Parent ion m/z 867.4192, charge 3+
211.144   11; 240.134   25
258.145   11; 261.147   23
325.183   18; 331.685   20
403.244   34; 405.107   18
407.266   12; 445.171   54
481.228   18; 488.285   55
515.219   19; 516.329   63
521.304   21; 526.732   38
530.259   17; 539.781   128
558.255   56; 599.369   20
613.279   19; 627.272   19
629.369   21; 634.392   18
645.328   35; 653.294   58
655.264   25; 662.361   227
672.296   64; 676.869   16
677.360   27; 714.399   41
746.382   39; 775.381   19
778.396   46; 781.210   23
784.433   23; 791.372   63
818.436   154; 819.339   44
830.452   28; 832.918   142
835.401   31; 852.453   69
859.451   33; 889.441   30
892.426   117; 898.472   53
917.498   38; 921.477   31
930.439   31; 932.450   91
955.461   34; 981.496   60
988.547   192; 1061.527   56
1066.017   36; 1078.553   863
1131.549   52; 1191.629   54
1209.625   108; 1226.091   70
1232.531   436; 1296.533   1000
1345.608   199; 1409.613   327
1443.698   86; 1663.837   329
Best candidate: RVFIM[+15.9949]DNC[+57.0215]EDIIPEW[+31.9898]LNFIK [90%]
Elemental formula: C117H178N28O35S2
Bonds covered: 13 of 19
Stretches of unproven order: R1-F3, M5-D6, E9-D10, F18-K20
Interpreted peaks:
mz,ion
407.266,y3+
521.304,y4+
634.392,y5+
852.453,y6+
981.496,y7+
1078.553,y8+
539.781,y8++
1191.629,y9+
403.244,b3+
516.329,b4+
778.396,b6+
892.426,b7+
526.732,b8++
1296.533,b10+
1409.613,b11+
1061.527,y8-NH3+
599.369,b5-CH4SO+
1232.531,b10-CH4SO+
1345.608,b11-CH4SO+
211.144,internal IP
405.107,internal C[+57.0215]ED
445.171,internal PEW[+31.9898]
488.285,internal LNFI
558.255,internal IPEW[+31.9898]
672.296,internal PEW[+31.9898]LN

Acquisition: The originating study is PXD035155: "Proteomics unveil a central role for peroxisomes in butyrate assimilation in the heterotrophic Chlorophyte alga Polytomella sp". The sample derives from Polytomella sp. SAG 198.80. Experimental condition: strain: SAG 198.80; material: cells; medium: HBP medium with butyrate (1 gC/L); time: exponential growth phase. enzyme=trypsin. MS used: Q Exactive HF.